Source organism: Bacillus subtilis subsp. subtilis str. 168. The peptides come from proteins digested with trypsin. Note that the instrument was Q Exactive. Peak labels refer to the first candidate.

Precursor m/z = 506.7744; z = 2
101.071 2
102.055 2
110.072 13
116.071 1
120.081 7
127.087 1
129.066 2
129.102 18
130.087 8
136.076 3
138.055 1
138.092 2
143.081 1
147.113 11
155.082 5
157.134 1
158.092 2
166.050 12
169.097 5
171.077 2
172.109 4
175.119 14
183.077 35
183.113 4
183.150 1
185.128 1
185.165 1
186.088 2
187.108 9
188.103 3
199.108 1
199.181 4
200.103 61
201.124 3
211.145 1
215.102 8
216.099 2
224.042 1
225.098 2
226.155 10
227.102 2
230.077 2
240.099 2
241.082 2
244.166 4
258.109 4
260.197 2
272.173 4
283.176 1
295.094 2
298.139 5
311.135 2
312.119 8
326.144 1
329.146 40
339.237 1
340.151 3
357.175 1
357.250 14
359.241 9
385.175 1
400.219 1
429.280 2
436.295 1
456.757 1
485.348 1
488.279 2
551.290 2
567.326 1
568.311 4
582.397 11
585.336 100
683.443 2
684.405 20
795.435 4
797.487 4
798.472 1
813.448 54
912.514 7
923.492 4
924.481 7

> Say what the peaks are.
175.119: y1
359.241: y3
488.279: y4
585.336: y5
684.405: y6
813.448: y7
200.103: b2
329.146: b3
158.092: y1-NH3
567.326: y5-H2O
568.311: y5-NH3
795.435: y7-H2O
923.492: y8-H2O
924.481: y8-NH3
183.077: b2-NH3
311.135: b3-H2O
312.119: b3-NH3
172.109: a2
157.134: AI-CO internal
185.128: AI internal
199.108: PE-CO internal
227.102: PE internal
240.099: QE-H2O internal
258.109: QE internal
298.139: PEA internal
357.175: QEV internal
101.071: immonium Q
102.055: immonium E

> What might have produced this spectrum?
- AQEVPEAIR, probability 0.99

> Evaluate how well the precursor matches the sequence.
Referenced to the computed m/z of 506.7747, the error is -0.7 ppm.

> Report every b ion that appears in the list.
b2 and b3.

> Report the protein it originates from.
Small ribosomal subunit protein uS5 (rpsE, P21467), residues 53 to 61.

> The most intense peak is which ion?
The signal at m/z 585.336 corresponds to y5, namely the last 5 residues (PEAIR), charge 1+.